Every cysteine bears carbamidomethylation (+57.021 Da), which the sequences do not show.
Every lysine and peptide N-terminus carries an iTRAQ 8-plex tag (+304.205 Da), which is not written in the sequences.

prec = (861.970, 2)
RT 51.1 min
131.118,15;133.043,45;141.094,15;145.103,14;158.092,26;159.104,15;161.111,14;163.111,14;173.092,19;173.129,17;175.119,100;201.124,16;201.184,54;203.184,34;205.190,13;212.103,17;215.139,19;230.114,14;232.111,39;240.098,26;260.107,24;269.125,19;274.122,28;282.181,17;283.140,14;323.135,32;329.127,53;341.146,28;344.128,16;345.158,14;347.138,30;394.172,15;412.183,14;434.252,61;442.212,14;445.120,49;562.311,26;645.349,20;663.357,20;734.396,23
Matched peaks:
- 175.119: y1
- 645.349: y11++
- 434.252: b1
- 562.311: b2
- 663.357: b3
- 734.396: b4
- 158.092: y1-NH3
- 329.127: internal CVS-H2O
- 345.158: internal ALC
- 347.138: internal CVS
- 133.043: immonium C(cam)
Top candidate: EQTALCVSILER
Probability correct: 90%
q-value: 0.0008
Protein: 26S proteasome non-ATPase regulatory subunit 5 (Psmd5, G3V8G2)
Position in protein: 59-70

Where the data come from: The analysed material came from Rattus rattus. Conditions of this sample: material: INS-1E insulinoma cells; strain: INS-1E. The enzyme used for digestion was trypsin. The fragmentation method was HCD, and the measurements were made on LTQ Orbitrap Velos.